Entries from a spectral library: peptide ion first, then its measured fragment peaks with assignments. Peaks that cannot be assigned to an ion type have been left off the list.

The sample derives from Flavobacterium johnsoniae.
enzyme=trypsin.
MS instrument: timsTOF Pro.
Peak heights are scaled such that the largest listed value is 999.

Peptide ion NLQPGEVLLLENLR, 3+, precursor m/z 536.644
200.137; 75 a2
288.202; 47 y2
339.163; 102 b3-NH3
383.192; 54 internal-PGEV
385.214; 101 y3-NH3
402.252; 41 y3
453.247; 41 b4
531.289; 401 y4
621.304; 46 b6-H2O
639.309; 207 b6
644.371; 999 y5
738.377; 134 b7
740.439; 71 y6-NH3
757.456; 647 y6
851.457; 118 b8
870.533; 336 y7
Assignment confidence: confident